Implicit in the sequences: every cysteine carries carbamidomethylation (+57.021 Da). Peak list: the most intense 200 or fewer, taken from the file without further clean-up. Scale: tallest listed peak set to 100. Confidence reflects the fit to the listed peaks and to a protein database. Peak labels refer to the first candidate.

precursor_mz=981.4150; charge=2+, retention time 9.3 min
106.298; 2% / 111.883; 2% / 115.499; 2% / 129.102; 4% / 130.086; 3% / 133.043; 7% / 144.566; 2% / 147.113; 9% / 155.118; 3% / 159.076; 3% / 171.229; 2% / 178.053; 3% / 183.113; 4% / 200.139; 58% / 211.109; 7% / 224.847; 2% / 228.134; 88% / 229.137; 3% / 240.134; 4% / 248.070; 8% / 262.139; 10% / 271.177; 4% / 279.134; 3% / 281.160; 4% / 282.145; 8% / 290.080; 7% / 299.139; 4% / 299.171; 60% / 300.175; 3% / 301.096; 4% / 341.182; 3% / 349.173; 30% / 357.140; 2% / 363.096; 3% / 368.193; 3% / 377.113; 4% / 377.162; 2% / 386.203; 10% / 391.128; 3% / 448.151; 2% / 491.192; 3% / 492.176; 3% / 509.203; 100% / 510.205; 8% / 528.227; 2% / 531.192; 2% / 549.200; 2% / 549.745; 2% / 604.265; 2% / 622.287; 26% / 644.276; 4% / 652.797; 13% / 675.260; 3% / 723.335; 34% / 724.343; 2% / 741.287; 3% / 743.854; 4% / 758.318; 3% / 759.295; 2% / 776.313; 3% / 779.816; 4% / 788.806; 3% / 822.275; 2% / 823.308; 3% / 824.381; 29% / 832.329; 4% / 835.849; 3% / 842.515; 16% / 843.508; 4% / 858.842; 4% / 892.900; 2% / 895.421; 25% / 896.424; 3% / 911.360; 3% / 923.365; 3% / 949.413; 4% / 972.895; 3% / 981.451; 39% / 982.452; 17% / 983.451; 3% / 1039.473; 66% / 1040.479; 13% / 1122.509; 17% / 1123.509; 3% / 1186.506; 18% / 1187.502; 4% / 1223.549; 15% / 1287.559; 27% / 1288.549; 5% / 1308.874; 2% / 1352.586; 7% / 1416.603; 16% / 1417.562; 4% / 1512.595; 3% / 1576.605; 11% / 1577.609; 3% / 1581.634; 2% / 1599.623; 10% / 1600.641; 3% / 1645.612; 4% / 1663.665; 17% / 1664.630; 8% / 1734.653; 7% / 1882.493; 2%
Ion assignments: [(509.203, "y4"), (228.134, "b2"), (1039.473, "y10"), (299.171, "b3"), (200.139, "a2"), (723.335, "y6"), (349.173, "y3"), (824.381, "y7"), (1287.559, "y12"), (622.287, "y5"), (895.421, "y8"), (1186.506, "y11"), (1663.665, "y15"), (1122.509, "y11-CH4SO"), (1416.603, "y13"), (1223.549, "y12-CH4SO"), (1040.479, "y10 iso1"), (386.203, "b4"), (262.139, "y2"), (147.113, "y1"), (248.070, "internal SC"), (282.145, "b3-NH3"), (510.205, "y4 iso1"), (133.043, "immonium C(cam)"), (290.080, "internal CE"), (211.109, "b2-NH3"), (129.102, "y1-H2O"), (281.160, "b3-H2O"), (271.177, "a3"), (832.329, "y15++"), (644.276, "y12++"), (779.816, "y14-H2O++"), (377.113, "internal SCE"), (1187.502, "y11 iso1"), (858.842, "y16-H2O++"), (949.413, "prec-CH4SO++"), (492.176, "y4-NH3"), (491.192, "y4-H2O"), (363.096, "internal CSD"), (391.128, "internal CET"), (923.365, "b8"), (896.424, "y8 iso1"), (300.175, "b3 iso1"), (159.076, "internal AS"), (130.086, "y1-NH3"), (229.137, "b2 iso1"), (1123.509, "y11-CH4SO iso1"), (368.193, "b4-H2O"), (972.895, "prec-NH3++"), (758.318, "b7-H2O"), (448.151, "internal ASCE"), (528.227, "b5-H2O"), (759.295, "b7-NH3"), (724.343, "y6 iso1")]
Rank 1: NLASCETM(ox)GSATTICSDK (99%)
Molecular formula: C75H128N22O33S3
Theoretical neutral mass: 1960.8176 Da
Matched intensity: 77%
Cleavages seen: 15 of 17
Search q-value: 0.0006
Organism: Dictyostelium discoideum
Residues whose order the peaks leave open: N1-L2, G9-S10

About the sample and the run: Species in the dataset: Dictyostelium discoideum and Salmonella enterica subsp. enterica serovar Typhimurium str. 14028S. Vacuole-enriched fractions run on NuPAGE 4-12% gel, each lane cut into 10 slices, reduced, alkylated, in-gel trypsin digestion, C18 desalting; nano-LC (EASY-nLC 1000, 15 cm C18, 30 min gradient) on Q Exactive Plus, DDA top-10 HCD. Protease: trypsin. Which fragmentation method? HCD.